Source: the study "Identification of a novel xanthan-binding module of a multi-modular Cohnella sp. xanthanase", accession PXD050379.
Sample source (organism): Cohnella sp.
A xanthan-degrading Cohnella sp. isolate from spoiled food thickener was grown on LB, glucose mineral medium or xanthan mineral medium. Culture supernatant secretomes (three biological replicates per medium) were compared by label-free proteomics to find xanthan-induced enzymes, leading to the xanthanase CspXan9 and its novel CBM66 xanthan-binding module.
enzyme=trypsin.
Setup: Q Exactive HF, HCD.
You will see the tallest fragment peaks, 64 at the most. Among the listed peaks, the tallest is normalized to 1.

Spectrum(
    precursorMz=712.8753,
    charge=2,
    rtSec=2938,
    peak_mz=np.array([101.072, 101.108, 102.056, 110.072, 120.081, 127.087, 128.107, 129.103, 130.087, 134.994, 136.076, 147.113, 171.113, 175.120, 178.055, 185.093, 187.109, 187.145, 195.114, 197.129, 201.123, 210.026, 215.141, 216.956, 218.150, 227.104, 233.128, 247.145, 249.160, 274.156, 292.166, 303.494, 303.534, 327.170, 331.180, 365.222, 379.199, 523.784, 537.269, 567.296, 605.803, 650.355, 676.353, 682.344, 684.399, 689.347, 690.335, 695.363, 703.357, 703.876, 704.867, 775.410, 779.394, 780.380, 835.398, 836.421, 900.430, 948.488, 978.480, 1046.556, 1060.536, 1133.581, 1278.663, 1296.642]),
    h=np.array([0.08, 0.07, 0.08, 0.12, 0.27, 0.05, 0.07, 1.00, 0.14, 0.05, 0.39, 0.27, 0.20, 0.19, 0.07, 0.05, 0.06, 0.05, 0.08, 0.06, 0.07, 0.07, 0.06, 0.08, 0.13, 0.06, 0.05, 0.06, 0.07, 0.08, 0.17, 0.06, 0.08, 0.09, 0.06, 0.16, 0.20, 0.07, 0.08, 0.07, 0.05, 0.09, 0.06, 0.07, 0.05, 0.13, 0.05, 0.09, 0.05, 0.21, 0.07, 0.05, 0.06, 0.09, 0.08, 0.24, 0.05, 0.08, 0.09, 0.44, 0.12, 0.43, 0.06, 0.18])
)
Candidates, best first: {"KYSPIGELGDFAK": "99%"}
Elemental formula: C66H101N15O20; Calculated monoisotopic mass: 1423.7347 Da; Error: +0.9 ppm; Intensity explained: 66%; Bonds covered: 10 of 12; Residues the ladder does not order: P4-I5, G9-D10
Fragment annotation:
ion	m/z
a1	101.11
E immonium	102.06
F immonium	120.08
y1-H2O	129.10
y1-NH3	130.09
Y immonium	136.08
y1	147.11
int IG	171.11
int SP	185.09
y2-NH3	201.12
y2	218.15
b2-H2O	274.16
b2	292.17
y3	365.22
b3	379.20
y10++	523.78
y5	537.27
y11++	567.30
y6	650.36
prec-H2O++	703.88
b7	775.41
y7	779.39
y8	836.42
y10	1046.56
b10	1060.54
y11	1133.58
y12	1296.64